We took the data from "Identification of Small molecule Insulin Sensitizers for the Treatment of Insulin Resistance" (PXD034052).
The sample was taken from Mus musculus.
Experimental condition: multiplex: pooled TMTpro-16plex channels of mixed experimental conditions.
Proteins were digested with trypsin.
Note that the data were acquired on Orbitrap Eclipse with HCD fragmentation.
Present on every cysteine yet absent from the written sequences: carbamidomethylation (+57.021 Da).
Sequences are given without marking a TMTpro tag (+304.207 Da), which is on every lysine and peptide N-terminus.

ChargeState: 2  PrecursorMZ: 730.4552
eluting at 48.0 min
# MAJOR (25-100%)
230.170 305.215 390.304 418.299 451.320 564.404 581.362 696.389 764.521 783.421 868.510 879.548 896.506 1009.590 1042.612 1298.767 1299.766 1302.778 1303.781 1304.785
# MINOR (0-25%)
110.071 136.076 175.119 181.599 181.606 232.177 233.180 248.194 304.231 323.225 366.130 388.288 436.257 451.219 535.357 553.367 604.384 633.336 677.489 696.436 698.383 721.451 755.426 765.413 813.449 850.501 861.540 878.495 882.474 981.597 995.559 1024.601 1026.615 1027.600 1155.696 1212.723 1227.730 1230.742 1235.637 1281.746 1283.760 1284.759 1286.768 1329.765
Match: LYDSLLK
Match confidence: 0.99
Modifications: only the fixed ones
Error: +1.1 ppm
Residues the ladder does not order: none
Peaks accounted for:
ion	m/z
y1	451.320
y2	564.404
y3	677.489
y4	764.521
y5	879.548
y6	1042.612
b1	418.299
b2	581.362
b3	696.389
b4	783.421
b5	896.506
b6	1009.590
y5-18	861.540
y6-18	1024.601
b4-18	765.413
b5-18	878.495
a1	390.304
a2	553.367
a4	755.426
a5	868.510
a6	981.597
parent-18^2	721.451
internal YDS	366.130
immonium Y	136.076
whole tag	305.215